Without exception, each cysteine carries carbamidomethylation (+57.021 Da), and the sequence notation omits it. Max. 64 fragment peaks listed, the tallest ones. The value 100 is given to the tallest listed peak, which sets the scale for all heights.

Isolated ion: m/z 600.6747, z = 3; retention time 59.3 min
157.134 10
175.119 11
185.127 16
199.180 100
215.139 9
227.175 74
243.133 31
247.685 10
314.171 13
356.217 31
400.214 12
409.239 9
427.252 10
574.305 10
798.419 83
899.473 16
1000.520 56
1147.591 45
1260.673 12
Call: LLELALFTTPFHLER
Chance of being right: 99%
Other candidates: n/a
Modifications: none; Molecular formula: C86H134N20O22; Calculated monoisotopic mass: 1798.9982 Da; Intensity explained: 93%; Backbone bonds with an ion: 8 of 14; Precursor neutral mass: 1799.002 Da
Fragment annotation: 157.134 -> internal-LA-CO, 175.119 -> y1, 185.127 -> internal-LA, 199.180 -> a2, 215.139 -> internal-LE-CO, 227.175 -> b2, 243.133 -> internal-LE, 314.171 -> internal-ELA, 356.217 -> b3, 427.252 -> internal-LELA, 798.419 -> y6, 899.473 -> y7, 1000.520 -> y8, 1147.591 -> y9, 1260.673 -> y10

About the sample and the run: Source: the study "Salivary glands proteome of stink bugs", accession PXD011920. Comparative proteomics of salivary glands from two phytophagous stink bugs, the invasive brown marmorated stink bug and the native southern green stink bug, to characterise salivary proteins potentially involved in plant-insect interactions. Salivary glands were dissected from mature females of each species and analysed by LC-MS/MS. The protease used was trypsin. MS used: Q Exactive Plus.